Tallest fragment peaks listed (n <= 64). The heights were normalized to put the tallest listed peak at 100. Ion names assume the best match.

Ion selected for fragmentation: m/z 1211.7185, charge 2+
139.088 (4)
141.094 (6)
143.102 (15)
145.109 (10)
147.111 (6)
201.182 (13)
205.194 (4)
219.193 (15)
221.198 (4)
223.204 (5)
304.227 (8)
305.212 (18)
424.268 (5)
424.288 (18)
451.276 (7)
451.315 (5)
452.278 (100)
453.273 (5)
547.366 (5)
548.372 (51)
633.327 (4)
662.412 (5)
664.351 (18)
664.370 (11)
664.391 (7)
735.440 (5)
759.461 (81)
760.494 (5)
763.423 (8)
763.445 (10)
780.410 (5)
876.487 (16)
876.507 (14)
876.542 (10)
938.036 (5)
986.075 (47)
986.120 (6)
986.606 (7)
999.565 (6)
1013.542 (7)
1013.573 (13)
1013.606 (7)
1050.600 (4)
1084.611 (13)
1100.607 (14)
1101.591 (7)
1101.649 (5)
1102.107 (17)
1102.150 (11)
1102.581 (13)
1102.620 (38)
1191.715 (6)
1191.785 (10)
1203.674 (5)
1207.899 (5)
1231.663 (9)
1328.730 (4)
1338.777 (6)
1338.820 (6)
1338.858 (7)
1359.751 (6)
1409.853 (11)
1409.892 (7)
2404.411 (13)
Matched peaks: [(451.32, "y1 +K[+304.2054]"), (548.37, "y2 +P"), (662.41, "y3 +N"), (759.46, "y4 +P"), (1191.79, "y5 +K[+304.2054]"), (1338.82, "y6 +F"), (1409.89, "y7 +A"), (986.08, "y12++"), (452.28, "b1 +[+304.2054]-F"), (664.37, "b3 +PD"), (763.42, "b4 +V"), (876.51, "b5 +I"), (1013.57, "b6 +H"), (1084.61, "b7 +A"), (1231.66, "b8 +F"), (938.04, "b11++ +K[+304.2054]PN"), (424.29, "a1"), (735.44, "a4"), (1203.67, "a8"), (633.33, "int. PDVIHA"), (305.21, "intact tag"), (453.27, "b1 M+1")]
Best hit: [+304.2054]-FPDVIHAFK[+304.2054]PNPK[+304.2054]
P(correct): 99%
Other possibilities: none
Elemental formula: C94[13C]21H180N27[15N]3O26
Calculated monoisotopic mass: 2421.4301 Da
Mass error: -3.1 ppm
Share of listed intensity explained: 54%
Backbone bonds with an ion: 11 of 12
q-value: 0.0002
Protein: Catalase (Ahy_A08g037744, A0A445BRP0)
Species: Arachis hypogaea
Observed mass: 2421.422 Da

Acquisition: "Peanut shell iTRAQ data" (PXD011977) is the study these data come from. The sample under study is from Arachis hypogaea. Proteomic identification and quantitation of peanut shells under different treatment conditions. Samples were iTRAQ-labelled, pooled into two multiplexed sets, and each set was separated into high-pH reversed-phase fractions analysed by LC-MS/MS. Sample details: run type: fraction series; material: shell; extract: high-pH reversed-phase peptide fraction; itraq channels: mixed treatment conditions. Peptides were generated by digestion with trypsin. Analysis was carried out on TripleTOF 5600.